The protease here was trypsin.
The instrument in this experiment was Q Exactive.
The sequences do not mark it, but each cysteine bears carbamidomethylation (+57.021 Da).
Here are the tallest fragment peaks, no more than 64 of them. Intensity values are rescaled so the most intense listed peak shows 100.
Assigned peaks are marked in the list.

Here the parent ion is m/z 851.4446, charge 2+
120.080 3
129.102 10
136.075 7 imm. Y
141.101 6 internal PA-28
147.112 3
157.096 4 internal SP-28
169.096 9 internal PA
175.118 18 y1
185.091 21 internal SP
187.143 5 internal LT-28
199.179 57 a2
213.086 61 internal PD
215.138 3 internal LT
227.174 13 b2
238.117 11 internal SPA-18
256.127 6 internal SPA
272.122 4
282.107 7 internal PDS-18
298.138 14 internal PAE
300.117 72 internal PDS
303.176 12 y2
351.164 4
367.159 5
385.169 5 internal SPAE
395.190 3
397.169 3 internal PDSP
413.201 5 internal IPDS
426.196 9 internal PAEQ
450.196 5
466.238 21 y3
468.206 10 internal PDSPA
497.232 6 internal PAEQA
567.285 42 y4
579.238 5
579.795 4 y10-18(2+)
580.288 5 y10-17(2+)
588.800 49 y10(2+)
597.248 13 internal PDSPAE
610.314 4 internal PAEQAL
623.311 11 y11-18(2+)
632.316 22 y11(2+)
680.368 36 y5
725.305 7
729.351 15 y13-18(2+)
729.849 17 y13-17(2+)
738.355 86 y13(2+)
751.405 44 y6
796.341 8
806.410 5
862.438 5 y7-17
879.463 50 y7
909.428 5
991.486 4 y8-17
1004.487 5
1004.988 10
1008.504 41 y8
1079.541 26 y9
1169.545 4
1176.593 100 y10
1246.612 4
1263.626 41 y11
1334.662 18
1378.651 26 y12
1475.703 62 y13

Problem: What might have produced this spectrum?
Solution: LIPDSPAEQALTYQR
P(correct): 99%